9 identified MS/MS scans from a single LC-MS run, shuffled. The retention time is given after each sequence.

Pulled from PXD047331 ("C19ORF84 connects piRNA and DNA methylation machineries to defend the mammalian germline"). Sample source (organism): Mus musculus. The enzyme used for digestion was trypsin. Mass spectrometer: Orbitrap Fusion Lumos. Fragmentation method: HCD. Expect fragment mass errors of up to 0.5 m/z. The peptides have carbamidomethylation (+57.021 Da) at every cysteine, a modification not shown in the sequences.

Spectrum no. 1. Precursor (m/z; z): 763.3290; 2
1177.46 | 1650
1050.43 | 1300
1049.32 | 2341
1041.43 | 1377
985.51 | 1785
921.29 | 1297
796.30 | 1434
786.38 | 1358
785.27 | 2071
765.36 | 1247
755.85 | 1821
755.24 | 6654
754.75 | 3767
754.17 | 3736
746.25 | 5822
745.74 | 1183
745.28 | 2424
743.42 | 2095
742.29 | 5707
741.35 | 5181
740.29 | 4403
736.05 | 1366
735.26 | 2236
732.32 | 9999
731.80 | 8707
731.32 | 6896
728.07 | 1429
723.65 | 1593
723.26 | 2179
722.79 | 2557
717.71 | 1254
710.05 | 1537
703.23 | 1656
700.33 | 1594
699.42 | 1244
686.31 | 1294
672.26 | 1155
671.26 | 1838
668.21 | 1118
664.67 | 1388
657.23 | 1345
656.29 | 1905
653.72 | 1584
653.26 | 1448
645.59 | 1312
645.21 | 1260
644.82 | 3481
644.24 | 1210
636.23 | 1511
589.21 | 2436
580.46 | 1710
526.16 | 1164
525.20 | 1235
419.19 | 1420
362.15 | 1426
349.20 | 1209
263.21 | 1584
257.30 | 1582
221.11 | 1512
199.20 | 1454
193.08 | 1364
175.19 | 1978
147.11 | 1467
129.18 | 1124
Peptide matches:
  GYQQQDAHEFM(+15.99)R	near certain, 99%
Labelled peaks: {"y1+": 175.19, "a2+": 193.08, "b2+": 221.11, "b3+": 349.20, "y8++": 525.20, "y9++": 589.21, "y10++": 653.26, "b6-NH3+": 703.23, "y5+": 735.26, "parent-H2O++": 754.75, "parent-NH3++": 755.24, "y7+": 921.29, "y8+": 1049.32, "y8+ M+1": 1050.43, "y9+": 1177.46}
Eluted at 55.6 min

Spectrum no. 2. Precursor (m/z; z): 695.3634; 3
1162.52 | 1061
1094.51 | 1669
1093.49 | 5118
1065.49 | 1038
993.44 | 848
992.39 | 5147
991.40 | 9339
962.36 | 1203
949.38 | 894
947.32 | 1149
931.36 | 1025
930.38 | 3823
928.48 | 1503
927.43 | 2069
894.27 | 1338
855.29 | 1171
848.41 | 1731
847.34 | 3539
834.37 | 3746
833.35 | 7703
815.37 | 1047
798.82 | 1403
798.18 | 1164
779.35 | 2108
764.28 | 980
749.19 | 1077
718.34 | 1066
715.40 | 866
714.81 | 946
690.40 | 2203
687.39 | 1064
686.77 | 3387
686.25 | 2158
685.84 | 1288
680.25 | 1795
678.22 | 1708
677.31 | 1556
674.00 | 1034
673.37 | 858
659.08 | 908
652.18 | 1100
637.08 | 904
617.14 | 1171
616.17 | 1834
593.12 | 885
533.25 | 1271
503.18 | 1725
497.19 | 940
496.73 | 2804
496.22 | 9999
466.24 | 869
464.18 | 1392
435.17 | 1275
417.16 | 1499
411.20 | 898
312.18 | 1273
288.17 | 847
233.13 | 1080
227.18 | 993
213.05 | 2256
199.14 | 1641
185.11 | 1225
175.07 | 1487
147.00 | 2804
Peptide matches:
  VLLHLAADPYPDVSDLAM(+15.99)K	near certain, 99%
Labelled peaks: {"y1+": 147.00, "a2+": 185.11, "b2+": 213.05, "b8++": 417.16, "a4+": 435.17, "y9++": 496.22, "y5+": 593.12, "y6+": 680.25, "a7+": 690.40, "b7+": 718.34, "y7+": 779.35, "b8-H2O+": 815.37, "b8+": 833.35, "b8+ M+1": 834.37, "y8+": 894.27, "b9+": 930.38, "b9+ M+1": 931.36, "y9+": 991.40, "y9+ M+1": 992.39, "b10+": 1093.49, "b10+ M+1": 1094.51}
Eluted at 119.0 min

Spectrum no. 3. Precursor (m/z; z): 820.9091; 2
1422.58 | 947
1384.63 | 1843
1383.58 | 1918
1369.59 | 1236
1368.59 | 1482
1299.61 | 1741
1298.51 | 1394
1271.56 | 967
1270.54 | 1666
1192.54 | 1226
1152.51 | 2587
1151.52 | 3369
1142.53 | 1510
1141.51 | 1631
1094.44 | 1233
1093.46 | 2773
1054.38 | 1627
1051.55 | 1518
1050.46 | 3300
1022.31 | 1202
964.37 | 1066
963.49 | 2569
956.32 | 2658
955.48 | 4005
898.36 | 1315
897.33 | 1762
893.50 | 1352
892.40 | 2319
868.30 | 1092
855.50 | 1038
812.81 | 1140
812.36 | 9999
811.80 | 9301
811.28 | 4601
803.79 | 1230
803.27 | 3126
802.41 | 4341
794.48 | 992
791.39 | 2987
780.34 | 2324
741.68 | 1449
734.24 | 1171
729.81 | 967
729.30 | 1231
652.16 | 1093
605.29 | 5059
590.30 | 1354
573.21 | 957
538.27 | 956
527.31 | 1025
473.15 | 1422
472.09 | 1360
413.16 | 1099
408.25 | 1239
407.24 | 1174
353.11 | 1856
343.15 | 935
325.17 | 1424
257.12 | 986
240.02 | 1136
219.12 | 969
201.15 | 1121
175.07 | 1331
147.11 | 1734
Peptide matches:
  QTIM(+15.99)TSATWPYAVR	near certain, 99%
Labelled peaks: {"y1+": 175.07, "y2-NH3+": 257.12, "b3-H2O+": 325.17, "b3+": 343.15, "b4-H2O+": 472.09, "b4-NH3+": 473.15, "b5-H2O+": 573.21, "y5+": 605.29, "y6+": 791.39, "parent-H2O++": 811.80, "y7+": 892.40, "y7+ M+1": 893.50, "y8+": 963.49, "y8+ M+1": 964.37, "y9+": 1050.46, "y9+ M+1": 1051.55, "y10+": 1151.52, "y10+ M+1": 1152.51, "y11+": 1298.51}
Eluted at 101.5 min

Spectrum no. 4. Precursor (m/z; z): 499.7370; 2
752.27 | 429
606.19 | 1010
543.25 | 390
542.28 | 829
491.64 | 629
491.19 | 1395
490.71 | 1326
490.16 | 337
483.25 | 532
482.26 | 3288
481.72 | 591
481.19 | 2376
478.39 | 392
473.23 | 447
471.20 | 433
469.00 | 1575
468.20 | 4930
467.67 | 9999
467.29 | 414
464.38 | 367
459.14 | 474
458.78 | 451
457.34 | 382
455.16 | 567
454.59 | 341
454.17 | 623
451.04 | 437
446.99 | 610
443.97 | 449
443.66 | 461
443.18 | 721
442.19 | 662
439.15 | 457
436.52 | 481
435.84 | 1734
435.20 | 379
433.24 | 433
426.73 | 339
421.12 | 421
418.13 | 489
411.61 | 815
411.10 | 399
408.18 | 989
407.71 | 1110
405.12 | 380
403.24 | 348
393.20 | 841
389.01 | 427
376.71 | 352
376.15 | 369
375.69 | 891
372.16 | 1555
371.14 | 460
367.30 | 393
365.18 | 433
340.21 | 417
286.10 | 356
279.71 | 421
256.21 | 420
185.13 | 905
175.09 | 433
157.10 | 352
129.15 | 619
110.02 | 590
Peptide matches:
  IAAHHM(+15.99)M(+15.99)R	near certain, 99%
Labelled peaks: {"H immonium": 110.02, "y1+": 175.09, "b2+": 185.13, "b3+": 256.21, "y5++": 372.16, "b4+": 393.20, "y6++": 407.71, "parent-H2O++": 490.71, "y4+": 606.19}
Eluted at 29.3 min

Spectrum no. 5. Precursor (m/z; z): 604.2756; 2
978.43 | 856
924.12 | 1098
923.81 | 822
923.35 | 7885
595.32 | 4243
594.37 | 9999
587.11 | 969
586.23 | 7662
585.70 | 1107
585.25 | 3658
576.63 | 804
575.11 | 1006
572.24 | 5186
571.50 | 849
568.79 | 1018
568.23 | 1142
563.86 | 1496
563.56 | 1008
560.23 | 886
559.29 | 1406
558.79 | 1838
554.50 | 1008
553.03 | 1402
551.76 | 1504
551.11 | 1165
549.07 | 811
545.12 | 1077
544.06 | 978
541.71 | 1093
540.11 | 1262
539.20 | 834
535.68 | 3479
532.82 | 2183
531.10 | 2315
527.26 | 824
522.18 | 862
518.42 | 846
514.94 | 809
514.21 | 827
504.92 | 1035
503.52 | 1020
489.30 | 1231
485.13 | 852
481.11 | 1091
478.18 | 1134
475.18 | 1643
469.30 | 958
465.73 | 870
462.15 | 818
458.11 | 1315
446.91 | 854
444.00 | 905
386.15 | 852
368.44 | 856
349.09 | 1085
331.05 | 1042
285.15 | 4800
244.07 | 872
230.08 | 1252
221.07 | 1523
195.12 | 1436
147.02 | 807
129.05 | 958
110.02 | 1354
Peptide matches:
  HM(+15.99)PYNHQHK	very likely, 95%
Labelled peaks: {"y1-H2O+": 129.05, "y1+": 147.02, "b2+": 285.15, "b4-H2O+": 527.26, "y8++": 535.68, "b4+": 545.12, "y7+": 923.35}
Eluted at 27.6 min

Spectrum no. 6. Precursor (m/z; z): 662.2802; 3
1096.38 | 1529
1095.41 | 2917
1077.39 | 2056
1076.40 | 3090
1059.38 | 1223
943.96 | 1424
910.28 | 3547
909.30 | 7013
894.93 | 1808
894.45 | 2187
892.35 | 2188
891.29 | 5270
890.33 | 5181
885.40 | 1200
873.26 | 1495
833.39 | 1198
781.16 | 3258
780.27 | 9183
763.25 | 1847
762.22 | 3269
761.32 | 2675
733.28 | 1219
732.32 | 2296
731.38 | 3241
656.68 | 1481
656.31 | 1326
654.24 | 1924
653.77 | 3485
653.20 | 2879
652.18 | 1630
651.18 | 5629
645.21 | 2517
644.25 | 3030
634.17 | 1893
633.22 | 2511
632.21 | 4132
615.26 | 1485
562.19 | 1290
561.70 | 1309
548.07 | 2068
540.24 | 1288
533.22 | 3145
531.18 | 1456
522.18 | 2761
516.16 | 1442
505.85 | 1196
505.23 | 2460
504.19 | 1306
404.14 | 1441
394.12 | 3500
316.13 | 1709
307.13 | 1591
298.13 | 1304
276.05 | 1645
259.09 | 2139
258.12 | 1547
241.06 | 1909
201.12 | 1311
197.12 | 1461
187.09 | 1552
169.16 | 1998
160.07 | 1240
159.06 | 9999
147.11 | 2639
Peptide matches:
  FQQEVEEWEEEQSCK	near certain, 99%
Labelled peaks: {"y1+": 147.11, "W immonium": 159.06, "b2-H2O+": 258.12, "b2-NH3+": 259.09, "b2+": 276.05, "y2+": 307.13, "y3+": 394.12, "b3+": 404.14, "y4-H2O+": 504.19, "a4+ or y4-NH3+": 505.23, "b4-NH3+": 516.16, "y4+": 522.18, "b4+": 533.22, "y8++": 548.07, "b5-NH3+": 615.26, "b5+": 632.21, "y5+": 651.18, "y5+ M+1": 652.18, "parent-H2O+++": 656.31, "b6+": 761.32, "y6-H2O+": 762.22, "y6+": 780.27, "y6+ M+1": 781.16, "b7+": 890.33, "y7+": 909.30, "y7+ M+1": 910.28, "b8+": 1076.40, "b8+ M+1": 1077.39, "y8+": 1095.41, "y8+ M+1": 1096.38}
Eluted at 94.4 min

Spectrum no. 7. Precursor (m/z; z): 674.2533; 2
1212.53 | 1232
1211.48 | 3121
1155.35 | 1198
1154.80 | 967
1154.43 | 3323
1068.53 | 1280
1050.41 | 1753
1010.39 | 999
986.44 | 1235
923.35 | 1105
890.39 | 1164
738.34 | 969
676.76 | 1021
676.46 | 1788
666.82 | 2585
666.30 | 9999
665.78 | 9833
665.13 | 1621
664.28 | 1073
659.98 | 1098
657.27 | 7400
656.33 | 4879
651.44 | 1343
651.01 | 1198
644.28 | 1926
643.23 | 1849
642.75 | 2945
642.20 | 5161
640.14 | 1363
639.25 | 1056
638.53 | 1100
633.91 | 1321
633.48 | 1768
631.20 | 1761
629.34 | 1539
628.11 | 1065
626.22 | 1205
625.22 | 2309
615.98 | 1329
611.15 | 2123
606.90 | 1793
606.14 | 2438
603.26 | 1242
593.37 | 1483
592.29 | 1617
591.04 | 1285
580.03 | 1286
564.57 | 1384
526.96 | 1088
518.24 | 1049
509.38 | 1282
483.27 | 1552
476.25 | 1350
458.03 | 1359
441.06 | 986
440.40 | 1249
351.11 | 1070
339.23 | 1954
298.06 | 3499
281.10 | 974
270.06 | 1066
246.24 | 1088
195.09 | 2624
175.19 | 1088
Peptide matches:
  CHCM(+15.99)SESHQR	near certain, 99%
Labelled peaks: {"y1+": 175.19, "a2+": 270.06, "b2+": 298.06, "y3+": 440.40, "b3+": 458.03, "y5-NH3+": 639.25, "y5+": 656.33, "parent-H2O++": 665.13, "y7+": 890.39, "y8+": 1050.41}
Eluted at 27.5 min

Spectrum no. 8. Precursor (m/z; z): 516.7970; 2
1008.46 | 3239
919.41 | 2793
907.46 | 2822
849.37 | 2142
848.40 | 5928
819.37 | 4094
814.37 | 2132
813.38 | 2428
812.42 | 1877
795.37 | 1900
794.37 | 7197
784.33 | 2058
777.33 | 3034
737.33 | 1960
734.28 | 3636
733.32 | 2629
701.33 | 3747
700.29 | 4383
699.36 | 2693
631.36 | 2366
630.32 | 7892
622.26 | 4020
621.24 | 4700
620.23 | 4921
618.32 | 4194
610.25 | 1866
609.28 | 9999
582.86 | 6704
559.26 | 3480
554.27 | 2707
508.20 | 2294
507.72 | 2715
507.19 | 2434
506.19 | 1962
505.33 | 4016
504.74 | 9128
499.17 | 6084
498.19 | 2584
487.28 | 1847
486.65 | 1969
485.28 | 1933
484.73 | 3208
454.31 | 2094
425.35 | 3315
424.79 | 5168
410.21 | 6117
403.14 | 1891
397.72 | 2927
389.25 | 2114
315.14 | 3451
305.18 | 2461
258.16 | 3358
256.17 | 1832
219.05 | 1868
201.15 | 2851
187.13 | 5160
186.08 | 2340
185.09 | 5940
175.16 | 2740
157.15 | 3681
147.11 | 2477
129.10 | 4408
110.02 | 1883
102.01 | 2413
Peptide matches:
  LAAM(+15.99)ATLVAR	near certain, 99%
Labelled peaks: {"a2+": 157.15, "y1+": 175.16, "b2+": 185.09, "b3+": 256.17, "y7++": 389.25, "b4+": 403.14, "y8++": 424.79, "parent-H2O++": 507.72, "y5+": 559.26, "y6+": 630.32, "y6+ M+1": 631.36, "y7+": 777.33, "y8+": 848.40, "y8+ M+1": 849.37, "y9+": 919.41}
Eluted at 72.2 min

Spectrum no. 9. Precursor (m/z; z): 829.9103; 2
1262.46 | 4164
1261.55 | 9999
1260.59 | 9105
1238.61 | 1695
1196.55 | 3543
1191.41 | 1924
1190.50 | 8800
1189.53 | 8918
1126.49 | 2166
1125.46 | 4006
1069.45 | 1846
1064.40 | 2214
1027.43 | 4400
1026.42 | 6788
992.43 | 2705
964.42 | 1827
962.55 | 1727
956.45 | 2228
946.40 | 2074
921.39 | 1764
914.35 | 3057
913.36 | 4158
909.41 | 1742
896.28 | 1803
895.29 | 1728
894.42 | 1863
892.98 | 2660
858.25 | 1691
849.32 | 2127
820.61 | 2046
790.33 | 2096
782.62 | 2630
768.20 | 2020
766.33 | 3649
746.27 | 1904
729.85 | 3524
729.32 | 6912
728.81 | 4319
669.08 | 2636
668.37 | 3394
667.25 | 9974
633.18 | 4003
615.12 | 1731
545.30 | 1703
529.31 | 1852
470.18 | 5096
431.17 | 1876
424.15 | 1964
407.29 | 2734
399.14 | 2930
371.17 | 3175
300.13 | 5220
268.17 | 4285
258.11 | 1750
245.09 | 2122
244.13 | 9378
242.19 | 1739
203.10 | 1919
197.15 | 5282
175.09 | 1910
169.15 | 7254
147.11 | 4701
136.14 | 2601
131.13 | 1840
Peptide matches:
  SDPVAYLM(+15.99)VPYYPK	near certain, 99%
Labelled peaks: {"Y immonium": 136.14, "y1+": 147.11, "a2+": 175.09, "b2+": 203.10, "y2+": 244.13, "b3+": 300.13, "a4+": 371.17, "b4+": 399.14, "y3+": 407.29, "b5+": 470.18, "b6-H2O+": 615.12, "b6+": 633.18, "y5+": 667.25, "y5+ M+1": 668.37, "y12++": 728.81, "b7+": 746.27, "y6+": 766.33, "y7+": 913.36, "y7+ M+1": 914.35, "a9+": 964.42, "b9+": 992.43, "y8+": 1026.42, "y8+ M+1": 1027.43, "y9+": 1189.53, "y10+": 1260.59}
Eluted at 125.2 min